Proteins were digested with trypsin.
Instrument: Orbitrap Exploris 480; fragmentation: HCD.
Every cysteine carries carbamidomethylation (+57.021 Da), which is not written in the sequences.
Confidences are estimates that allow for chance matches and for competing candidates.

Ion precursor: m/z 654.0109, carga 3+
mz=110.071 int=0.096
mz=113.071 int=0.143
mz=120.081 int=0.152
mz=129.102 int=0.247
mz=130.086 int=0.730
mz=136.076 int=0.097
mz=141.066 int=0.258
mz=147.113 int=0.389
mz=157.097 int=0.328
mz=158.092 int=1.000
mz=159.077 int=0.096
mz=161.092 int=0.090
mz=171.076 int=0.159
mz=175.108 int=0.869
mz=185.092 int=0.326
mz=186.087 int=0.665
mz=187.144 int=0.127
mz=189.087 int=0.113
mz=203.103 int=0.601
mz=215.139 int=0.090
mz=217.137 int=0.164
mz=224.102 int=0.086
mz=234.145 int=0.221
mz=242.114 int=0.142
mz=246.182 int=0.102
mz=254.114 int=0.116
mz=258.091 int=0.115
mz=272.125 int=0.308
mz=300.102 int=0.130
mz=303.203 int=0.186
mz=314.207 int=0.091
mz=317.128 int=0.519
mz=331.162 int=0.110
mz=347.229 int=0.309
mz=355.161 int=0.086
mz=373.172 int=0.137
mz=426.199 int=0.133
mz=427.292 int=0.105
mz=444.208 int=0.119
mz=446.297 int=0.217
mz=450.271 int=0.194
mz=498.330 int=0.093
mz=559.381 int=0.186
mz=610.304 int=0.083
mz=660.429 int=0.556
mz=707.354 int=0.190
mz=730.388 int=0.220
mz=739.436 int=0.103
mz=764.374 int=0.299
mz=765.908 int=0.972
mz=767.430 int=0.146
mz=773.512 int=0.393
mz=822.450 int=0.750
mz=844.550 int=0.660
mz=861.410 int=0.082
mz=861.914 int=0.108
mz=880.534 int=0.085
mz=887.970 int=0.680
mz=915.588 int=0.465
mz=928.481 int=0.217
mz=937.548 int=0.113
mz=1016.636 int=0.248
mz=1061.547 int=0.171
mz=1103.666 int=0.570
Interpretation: NAMIALREPSLGPCFGVK (prob. 99%)
Formula: C86H142N24O24S2
Calculated monoisotopic mass: 1959.0070 Da
Bonds covered: 12 of 17
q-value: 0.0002
Fragment ions: 120.081 -> imm(F), 129.102 -> y1-H2O+, 130.086 -> y1-NH3+, 147.113 -> y1+, 157.097 -> internal GV, 158.092 -> a2+, 185.092 -> internal PS, 186.087 -> b2+, 246.182 -> y2+, 258.091 -> internal PC, 300.102 -> b3-NH3+, 303.203 -> y3+, 317.128 -> b3+, 450.271 -> y4+, 610.304 -> y5+, 707.354 -> y6+, 730.388 -> y13++, 764.374 -> y7+, 765.908 -> y14++, 822.450 -> y15++, 887.970 -> y16++, 1061.547 -> y10+
Probable co-eluting peptide: TTSTAAITLVLSK (2+, m/z 653.39): 203.103 -> b2+, 234.145 -> y2+, 347.229 -> y3+, 446.297 -> y4+, 559.381 -> y5+, 660.429 -> y6+, 773.512 -> y7+, 844.550 -> y8+, 915.588 -> y9+, 1016.636 -> y10+, 1103.666 -> y11+